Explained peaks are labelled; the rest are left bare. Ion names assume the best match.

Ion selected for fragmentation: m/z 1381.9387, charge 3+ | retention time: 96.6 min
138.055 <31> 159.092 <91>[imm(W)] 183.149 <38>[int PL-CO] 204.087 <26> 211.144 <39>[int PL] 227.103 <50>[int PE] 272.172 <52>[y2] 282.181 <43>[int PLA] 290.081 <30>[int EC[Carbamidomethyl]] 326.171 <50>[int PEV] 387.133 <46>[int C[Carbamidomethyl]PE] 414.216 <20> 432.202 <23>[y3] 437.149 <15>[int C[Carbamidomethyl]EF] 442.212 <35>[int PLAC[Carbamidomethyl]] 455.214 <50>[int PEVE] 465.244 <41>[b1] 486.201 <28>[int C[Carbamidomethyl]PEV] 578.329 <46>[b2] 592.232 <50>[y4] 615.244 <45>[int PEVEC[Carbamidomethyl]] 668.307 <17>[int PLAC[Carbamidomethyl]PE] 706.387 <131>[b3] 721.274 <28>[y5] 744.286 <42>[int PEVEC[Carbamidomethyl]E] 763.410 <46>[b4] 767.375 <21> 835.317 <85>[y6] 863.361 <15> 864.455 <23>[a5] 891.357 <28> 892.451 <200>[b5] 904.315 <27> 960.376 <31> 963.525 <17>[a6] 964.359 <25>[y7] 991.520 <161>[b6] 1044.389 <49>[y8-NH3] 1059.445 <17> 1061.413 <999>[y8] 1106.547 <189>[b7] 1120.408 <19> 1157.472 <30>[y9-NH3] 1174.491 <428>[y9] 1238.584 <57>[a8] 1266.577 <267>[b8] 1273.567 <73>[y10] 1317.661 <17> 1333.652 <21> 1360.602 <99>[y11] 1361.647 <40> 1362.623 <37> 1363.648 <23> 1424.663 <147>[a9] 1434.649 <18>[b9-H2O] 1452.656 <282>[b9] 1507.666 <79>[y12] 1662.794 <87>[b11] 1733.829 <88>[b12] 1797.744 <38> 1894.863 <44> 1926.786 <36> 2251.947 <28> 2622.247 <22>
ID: [TMTpro]-C[Carbamidomethyl]LQGEVDC[Carbamidomethyl]WPLAC[Carbamidomethyl]PEVEC[Carbamidomethyl]EFSVLPENEC[Carbamidomethyl]C[Carbamidomethyl]PR (prob. 0.99)
Mods: a TMTpro tag on the N-terminus, carbamidomethylation on C1, carbamidomethylation on C8, carbamidomethylation on C13, carbamidomethylation on C18, carbamidomethylation on C28 and carbamidomethylation on C29
Chemical formula: C168[13C]7H268N44[15N]2O58S6
Precursor error: +0.2 ppm
Share of listed intensity explained: 89%
Bonds covered: 22 of 30
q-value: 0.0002
Measured neutral mass: 4142.794 Da

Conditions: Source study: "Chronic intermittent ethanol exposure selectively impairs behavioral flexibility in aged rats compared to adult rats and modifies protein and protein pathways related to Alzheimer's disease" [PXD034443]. Taxon: Rattus norvegicus. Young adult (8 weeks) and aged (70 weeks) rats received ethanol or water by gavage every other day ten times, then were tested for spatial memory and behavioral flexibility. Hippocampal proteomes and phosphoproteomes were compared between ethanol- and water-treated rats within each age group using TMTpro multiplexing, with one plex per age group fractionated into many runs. Sample conditions: material: hippocampus; time: young adult (8 weeks old at start); tmt mix: ethanol gavage and water gavage rats; fraction: 14. Protein cleavage by trypsin. Data acquired on Q Exactive HF.